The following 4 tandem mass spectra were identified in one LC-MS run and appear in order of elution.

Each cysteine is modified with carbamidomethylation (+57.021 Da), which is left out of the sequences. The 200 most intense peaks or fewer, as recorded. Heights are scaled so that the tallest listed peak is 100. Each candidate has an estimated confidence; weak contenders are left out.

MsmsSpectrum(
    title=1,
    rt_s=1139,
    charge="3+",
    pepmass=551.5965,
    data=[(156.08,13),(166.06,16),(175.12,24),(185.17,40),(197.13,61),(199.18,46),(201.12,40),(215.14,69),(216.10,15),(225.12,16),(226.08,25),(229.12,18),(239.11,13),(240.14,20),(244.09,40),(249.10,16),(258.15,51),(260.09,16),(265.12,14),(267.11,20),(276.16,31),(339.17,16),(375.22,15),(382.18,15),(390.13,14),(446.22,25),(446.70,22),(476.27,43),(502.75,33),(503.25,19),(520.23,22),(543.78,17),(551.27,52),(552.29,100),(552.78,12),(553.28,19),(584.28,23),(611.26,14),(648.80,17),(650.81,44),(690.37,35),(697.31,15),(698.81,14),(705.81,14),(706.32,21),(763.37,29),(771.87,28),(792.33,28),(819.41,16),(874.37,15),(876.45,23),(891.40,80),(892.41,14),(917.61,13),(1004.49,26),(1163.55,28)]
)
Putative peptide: EINEYINEKDEEK - confident
Chemical formula: C70H109N17O29
Monoisotopic mass: 1651.7577 Da
Backbone bonds with an ion: 7 of 12
Matched peaks: a2 = 215.14, b2-H2O = 225.12, y2-H2O = 258.15, y2 = 276.16, b3-H2O = 339.17, y7^2 = 446.22, y8^2 = 502.75, y8^2 13C = 503.25, y4 = 520.23, y9^2 = 584.28, y10^2 = 648.80, y11-NH3^2 = 697.31, y11^2 = 705.81, y7-NH3 = 874.37, y7 = 891.40, y7 13C = 892.41, y8 = 1004.49

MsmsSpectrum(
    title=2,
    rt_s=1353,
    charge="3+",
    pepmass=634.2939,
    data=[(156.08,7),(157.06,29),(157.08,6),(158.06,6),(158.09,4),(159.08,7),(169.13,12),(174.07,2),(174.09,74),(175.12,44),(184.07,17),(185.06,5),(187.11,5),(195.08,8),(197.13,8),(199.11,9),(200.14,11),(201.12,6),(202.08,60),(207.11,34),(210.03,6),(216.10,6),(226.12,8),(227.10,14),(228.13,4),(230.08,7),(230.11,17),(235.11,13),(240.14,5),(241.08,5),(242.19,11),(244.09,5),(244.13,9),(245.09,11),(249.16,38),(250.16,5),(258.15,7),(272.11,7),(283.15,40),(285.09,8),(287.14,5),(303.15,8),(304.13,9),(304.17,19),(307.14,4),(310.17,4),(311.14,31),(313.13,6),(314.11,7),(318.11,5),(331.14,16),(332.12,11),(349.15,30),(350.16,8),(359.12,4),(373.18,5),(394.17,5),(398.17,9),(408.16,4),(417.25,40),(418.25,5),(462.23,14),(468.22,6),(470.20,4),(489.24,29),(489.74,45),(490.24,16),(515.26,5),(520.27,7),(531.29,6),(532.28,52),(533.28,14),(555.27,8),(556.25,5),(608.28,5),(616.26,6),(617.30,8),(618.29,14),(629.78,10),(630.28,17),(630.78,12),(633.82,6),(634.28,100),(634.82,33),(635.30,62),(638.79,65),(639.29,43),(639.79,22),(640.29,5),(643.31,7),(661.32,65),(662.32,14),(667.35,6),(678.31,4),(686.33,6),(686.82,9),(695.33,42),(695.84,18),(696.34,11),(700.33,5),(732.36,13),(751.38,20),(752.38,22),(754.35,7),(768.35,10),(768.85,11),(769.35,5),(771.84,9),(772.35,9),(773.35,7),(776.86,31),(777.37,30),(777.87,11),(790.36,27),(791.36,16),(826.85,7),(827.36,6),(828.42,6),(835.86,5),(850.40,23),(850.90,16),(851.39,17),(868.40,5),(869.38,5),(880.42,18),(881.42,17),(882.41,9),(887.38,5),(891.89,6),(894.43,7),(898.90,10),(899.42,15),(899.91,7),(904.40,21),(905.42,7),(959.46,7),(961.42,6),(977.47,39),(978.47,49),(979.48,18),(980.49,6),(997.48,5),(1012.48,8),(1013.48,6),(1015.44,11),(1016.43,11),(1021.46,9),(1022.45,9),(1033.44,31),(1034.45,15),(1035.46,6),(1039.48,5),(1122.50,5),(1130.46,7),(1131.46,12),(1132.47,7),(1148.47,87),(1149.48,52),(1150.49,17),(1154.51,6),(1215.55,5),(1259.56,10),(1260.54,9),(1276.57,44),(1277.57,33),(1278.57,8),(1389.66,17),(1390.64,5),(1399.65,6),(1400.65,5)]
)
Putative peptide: NSFYIKDENEEDIER - confident
Chemical formula: C81H121N21O32
Monoisotopic mass: 1899.8487 Da
Backbone bonds with an ion: 12 of 14
Matched peaks: y1-NH3 = 158.09, a2 = 174.09, y1 = 175.12, b2-H2O = 184.07, b2-NH3 = 185.06, b2 = 202.08, int(SF-CO) = 207.11, int(EN-CO) = 216.10, int(SF) = 235.11, int(IK) = 242.19, int(EN) = 244.09, int(KD) = 244.13, int(FY-CO) = 283.15, y2-NH3 = 287.14, int(FY) = 311.14, b3-H2O = 331.14, b3-NH3 = 332.12, b3 = 349.15, b3 13C = 350.16, int(SFY) = 398.17, y3 = 417.25, y3 13C = 418.25, y4 = 532.28, y4 13C = 533.28, b5-NH3 = 608.28, y10-H2O^2 = 629.78, y10-NH3^2 = 630.28, y10-NH3^2 13C = 630.78, y10^2 = 638.79, y10^2 13C = 639.29, y10^2 13C2 = 639.79, y10^2 13C3 = 640.29, y5-H2O = 643.31, y5 = 661.32, y5 13C = 662.32, y11-H2O^2 = 686.33, y11-H2O^2 13C = 686.82, y11^2 = 695.33, y11^2 13C = 695.84, y11^2 13C2 = 696.34, y12-NH3^2 = 768.35, y12-NH3^2 13C = 768.85, y12-NH3^2 13C2 = 769.35, y6-H2O = 772.35, y6-H2O 13C = 773.35, y12^2 = 776.86, y12^2 13C = 777.37, y12^2 13C2 = 777.87, y6 = 790.36, y6 13C = 791.36, y13^2 = 850.40, y13^2 13C = 850.90, y7-NH3 = 887.38, y7 = 904.40, y7 13C = 905.42, y8-H2O = 1015.44, y8 = 1033.44, y8 13C = 1034.45, y9-H2O = 1130.46, y9 = 1148.47, y9 13C = 1149.48, y9 13C2 = 1150.49, y10 = 1276.57, y10 13C = 1277.57, y10 13C2 = 1278.57, y11 = 1389.66

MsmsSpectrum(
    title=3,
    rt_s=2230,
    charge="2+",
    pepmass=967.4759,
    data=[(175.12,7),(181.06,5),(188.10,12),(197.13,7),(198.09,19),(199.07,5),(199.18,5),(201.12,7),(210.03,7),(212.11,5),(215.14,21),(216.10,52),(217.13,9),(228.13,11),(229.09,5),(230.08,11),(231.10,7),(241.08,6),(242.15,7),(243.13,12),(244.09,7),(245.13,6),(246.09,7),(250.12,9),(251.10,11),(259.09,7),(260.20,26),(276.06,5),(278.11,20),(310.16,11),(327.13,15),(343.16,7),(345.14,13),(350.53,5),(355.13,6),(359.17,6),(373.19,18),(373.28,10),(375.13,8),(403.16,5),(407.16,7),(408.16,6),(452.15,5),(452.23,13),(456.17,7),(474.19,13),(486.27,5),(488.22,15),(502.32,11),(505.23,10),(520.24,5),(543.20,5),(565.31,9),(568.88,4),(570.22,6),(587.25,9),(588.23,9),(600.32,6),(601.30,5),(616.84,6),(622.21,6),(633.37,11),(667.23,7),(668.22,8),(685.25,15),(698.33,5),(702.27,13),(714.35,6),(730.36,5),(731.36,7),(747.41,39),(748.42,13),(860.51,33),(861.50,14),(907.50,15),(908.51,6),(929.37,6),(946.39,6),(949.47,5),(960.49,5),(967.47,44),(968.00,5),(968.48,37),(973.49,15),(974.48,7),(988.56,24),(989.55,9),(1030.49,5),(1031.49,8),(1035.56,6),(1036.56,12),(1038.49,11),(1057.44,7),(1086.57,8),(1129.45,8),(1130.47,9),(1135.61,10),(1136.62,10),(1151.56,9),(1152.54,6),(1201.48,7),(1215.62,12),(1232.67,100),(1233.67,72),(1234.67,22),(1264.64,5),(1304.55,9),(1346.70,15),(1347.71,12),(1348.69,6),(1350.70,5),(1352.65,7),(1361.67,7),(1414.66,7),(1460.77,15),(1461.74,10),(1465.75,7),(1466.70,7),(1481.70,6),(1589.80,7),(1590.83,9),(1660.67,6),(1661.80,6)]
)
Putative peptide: NTEENNPFQINMEIIK - confident
Chemical formula: C83H132N22O29S
Monoisotopic mass: 1932.9251 Da
Backbone bonds with an ion: 13 of 15
Matched peaks: a2 = 188.10, b2-H2O = 198.09, b2-NH3 = 199.07, int(NP) = 212.11, b2 = 216.10, int(PF-CO) = 217.13, int(IN) = 228.13, int(NN) = 229.09, int(TE) = 231.10, int(EE-H2O) = 241.08, int(QI) = 242.15, int(EN) = 244.09, int(PF) = 245.13, int(NM) = 246.09, int(EE) = 259.09, y2 = 260.20, b3-H2O = 327.13, b3 = 345.14, int(NPF) = 359.17, int(PFQ) = 373.19, y3 = 373.28, int(NME) = 375.13, b4-H2O = 456.17, b4 = 474.19, y8-NH3^2 = 486.27, int(INME) = 488.22, y4 = 502.32, b5-H2O = 570.22, b5 = 588.23, y10^2 = 616.84, y5 = 633.37, b6-NH3 = 685.25, b6 = 702.27, y6 = 747.41, y6 13C = 748.42, y7 = 860.51, b8-NH3 = 929.37, b8 = 946.39, precursor^2 = 967.47, y8 = 988.56, y8 13C = 989.55, b9-NH3 = 1057.44, y9 = 1135.61, y9 13C = 1136.62, y10-NH3 = 1215.62, y10 = 1232.67, y10 13C = 1233.67, y10 13C2 = 1234.67, y11 = 1346.70, y11 13C = 1347.71, y12 = 1460.77, y13 = 1589.80
Probable co-eluting peptide: ELLNVANVHELAMNSDIQTQILYNR/3 at m/z 966.83, with y1 = 175.12, b2 = 243.13, y3 = 452.23, y4 = 565.31, y7 = 907.50, y8 = 1035.56, y11 = 1350.70

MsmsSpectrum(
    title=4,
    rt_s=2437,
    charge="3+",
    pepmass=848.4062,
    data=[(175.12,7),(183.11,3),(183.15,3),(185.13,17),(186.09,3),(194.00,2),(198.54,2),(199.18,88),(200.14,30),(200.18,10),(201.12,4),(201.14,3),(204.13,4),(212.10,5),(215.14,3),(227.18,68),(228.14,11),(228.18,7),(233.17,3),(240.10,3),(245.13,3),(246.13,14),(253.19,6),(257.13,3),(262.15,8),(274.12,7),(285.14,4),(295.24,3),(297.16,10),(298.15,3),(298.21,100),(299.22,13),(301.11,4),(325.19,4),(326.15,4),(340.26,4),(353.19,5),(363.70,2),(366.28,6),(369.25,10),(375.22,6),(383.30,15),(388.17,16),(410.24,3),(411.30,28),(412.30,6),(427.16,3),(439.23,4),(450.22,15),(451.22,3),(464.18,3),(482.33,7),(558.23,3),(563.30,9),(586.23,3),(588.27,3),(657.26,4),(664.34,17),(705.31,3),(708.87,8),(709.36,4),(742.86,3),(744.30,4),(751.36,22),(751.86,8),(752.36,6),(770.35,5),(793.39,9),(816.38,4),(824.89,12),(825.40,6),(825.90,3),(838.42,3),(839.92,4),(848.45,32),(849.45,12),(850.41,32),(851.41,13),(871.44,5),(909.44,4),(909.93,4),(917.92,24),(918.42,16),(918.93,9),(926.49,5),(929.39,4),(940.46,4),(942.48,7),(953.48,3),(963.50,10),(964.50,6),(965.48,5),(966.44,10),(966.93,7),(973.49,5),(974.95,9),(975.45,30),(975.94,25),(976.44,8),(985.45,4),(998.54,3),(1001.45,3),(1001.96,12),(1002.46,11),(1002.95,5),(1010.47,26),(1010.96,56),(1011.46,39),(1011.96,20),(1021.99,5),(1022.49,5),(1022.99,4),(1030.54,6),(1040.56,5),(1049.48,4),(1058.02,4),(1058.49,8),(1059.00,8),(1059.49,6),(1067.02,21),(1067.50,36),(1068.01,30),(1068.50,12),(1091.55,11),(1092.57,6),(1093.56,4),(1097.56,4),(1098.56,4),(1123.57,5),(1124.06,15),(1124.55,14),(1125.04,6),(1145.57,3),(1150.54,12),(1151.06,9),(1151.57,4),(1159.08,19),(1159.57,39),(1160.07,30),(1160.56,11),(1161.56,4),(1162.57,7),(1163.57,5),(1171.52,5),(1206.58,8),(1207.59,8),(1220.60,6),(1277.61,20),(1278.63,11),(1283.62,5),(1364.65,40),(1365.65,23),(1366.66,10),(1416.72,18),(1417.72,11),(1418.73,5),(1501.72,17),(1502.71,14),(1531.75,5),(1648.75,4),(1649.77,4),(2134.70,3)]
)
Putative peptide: NICIYGGSFDPITYAHEMVLDK - probable
Chemical formula: C114H171N27O35S2
Monoisotopic mass: 2542.1872 Da
Backbone bonds with an ion: 11 of 21
Matched peaks: a2 = 200.14, a2 13C = 201.14, b2 = 228.14, y3 = 375.22, b3 = 388.17, y12^2 = 708.87, y12^2 13C = 709.36, y14^2 = 839.92, y7 = 871.44, y17^2 = 940.46, y8 = 942.48, y18^2 = 1021.99, y18^2 13C = 1022.49, y18^2 13C2 = 1022.99, y10 = 1206.58, y10 13C = 1207.59, y12 = 1416.72, y12 13C = 1417.72, y12 13C2 = 1418.73, y13 = 1531.75

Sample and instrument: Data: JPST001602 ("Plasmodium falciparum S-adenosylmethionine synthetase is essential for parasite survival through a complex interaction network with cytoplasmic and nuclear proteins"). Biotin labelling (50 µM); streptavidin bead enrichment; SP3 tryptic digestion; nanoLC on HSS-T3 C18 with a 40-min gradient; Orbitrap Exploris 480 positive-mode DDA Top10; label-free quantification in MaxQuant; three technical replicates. Conditions of this sample: organism: Plasmodium falciparum; strain: NF54; extract: streptavidin pull-down of biotinylated proteins; method: nanoLC-MS/MS Orbitrap Exploris 480 DDA positive mode. Proteolysis was carried out with trypsin. These are HCD spectra.